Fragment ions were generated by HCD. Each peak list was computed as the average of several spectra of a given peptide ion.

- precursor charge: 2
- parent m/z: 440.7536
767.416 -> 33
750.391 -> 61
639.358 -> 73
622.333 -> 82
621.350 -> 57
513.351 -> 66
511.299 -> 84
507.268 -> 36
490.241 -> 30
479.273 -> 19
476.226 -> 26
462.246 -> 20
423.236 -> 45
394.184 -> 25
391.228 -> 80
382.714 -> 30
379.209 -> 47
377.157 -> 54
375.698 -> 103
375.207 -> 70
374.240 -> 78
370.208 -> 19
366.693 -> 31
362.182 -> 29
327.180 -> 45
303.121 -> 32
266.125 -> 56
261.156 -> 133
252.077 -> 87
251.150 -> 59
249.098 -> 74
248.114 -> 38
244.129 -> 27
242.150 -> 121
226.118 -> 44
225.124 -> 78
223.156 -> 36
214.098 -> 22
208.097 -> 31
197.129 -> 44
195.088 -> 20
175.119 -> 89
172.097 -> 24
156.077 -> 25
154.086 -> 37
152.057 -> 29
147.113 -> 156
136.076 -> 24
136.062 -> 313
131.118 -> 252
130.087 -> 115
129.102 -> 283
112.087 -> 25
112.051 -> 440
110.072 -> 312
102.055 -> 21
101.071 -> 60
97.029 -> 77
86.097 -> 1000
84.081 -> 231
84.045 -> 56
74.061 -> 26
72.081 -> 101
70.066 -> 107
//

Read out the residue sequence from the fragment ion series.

With a charge of 2+, the precursor at m/z 440.7536 amounts to 879.493 Da as a neutral molecule.

y ladder as read from the C-terminus, with water plus a proton (19.018) as the base:
y1 147.113: +128.095 = K
y2 261.156: +114.043 = N
y3 374.240: +113.084 = L/I
y4 511.299: +137.059 = H
y5 639.358: +128.059 = Q
y6 767.416: +128.058 = Q
Going from the last y ion to the whole peptide (MH+): 113.08 = L/I

The b ions, taken from the N-terminus, build up from a proton (1.007):
b2 242.150: +241.143 = perhaps L/I + Q (order unknown)
b3 370.208: +128.058 = Q
b4 507.268: +137.060 = H
Gap from the last b ion to MH+ - H2O: 355.22 = an unassigned stretch

Matched peptide: LQQHLNK. Calculated mass: 879.493 Da. Note that the steps do not separate L from I.

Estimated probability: 0.99
Fragment matches: immonium Q-NH3 (84.045), immonium K-NH3 (84.081), immonium L/I (86.097), immonium Q (101.071), immonium H (110.072), y1-H2O (129.102), y1-NH3 (130.087), y1 (147.113), HL-CO internal (223.156), b2-NH3 (225.124), b2 (242.150), y2-NH3 (244.129), HL internal (251.150), y2 (261.156), QH internal (266.125), b3 (370.208), y3 (374.240), y6-NH3^2 (375.698), QHL internal (379.209), QQH internal (394.184), a4 (479.273), b4-NH3 (490.241), b4 (507.268), y4 (511.299), y5-NH3 (622.333), y5 (639.358), y6-NH3 (750.391), y6 (767.416)